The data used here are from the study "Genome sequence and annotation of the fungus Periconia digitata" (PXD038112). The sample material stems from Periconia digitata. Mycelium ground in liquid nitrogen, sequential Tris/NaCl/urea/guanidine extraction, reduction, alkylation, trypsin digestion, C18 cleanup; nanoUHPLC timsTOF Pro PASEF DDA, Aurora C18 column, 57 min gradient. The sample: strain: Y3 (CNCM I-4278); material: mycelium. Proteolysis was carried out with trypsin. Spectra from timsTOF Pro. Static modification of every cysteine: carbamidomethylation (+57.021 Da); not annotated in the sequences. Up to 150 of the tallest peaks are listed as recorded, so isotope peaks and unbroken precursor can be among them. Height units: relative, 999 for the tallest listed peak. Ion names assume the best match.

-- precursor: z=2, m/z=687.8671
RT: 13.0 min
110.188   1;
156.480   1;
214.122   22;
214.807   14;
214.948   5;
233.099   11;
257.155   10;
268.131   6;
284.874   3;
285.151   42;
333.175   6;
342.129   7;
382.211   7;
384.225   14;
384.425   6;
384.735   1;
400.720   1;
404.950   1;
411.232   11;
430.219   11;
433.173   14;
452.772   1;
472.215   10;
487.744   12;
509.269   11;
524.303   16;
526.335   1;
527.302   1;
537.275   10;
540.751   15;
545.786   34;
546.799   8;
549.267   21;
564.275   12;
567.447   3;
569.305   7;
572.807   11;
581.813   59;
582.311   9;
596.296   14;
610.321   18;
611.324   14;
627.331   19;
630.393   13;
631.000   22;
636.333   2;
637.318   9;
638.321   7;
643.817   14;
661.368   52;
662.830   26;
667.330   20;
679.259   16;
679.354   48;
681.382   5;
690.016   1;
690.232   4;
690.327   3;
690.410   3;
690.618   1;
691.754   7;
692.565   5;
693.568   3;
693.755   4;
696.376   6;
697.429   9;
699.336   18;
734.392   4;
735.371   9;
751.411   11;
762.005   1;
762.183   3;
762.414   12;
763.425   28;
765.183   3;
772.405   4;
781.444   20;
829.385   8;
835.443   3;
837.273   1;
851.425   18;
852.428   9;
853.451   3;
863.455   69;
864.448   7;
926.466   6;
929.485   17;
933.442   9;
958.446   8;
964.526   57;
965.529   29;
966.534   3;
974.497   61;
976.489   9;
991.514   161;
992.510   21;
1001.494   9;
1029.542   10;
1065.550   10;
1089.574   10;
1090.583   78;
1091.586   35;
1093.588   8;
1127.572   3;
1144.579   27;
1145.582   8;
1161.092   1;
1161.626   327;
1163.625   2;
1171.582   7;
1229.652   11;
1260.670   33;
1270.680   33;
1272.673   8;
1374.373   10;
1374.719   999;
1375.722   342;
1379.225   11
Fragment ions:
411.232: y_3 +TYK
524.303: y_4 +I
661.368: y_5 +H
762.414: y_6 +T
863.455: y_7 +T
991.514: y_8 +Q
1090.583: y_9 +V
545.786: y_9²⁺
1161.626: y_10 +A
1260.670: y_11 +V
214.122: b_2 +NV
285.151: b_3 +A
384.225: b_4 +V
851.425: b_8
964.526: b_9 +I
1065.550: b_10 +T
974.497: y_8-NH3
487.744: y_8-NH3²⁺
537.275: y_9-NH3²⁺
1144.579: y_10-NH3
572.807: y_10-NH3²⁺
268.131: b_3-NH3
596.296: b_6-NH3
696.376: b_7-H2O
257.155: a_3
679.354: prec-NH3²⁺
852.428: b_8 iso1
965.529: b_9 iso1
966.534: b_9 iso2
992.510: y_8 iso1
1091.586: y_9 iso1
1145.582: y_10-NH3 iso1
Putative IDs:
1. NVAVQTTHITYK: near certain
Modified residues: none
Calculated mass: 1373.7303 Da
Mass error: -7.8 ppm
Explained intensity: 38%
Species: Periconia digitata
Observed mass: 1373.720 Da
Order taken from the database: Y11-K12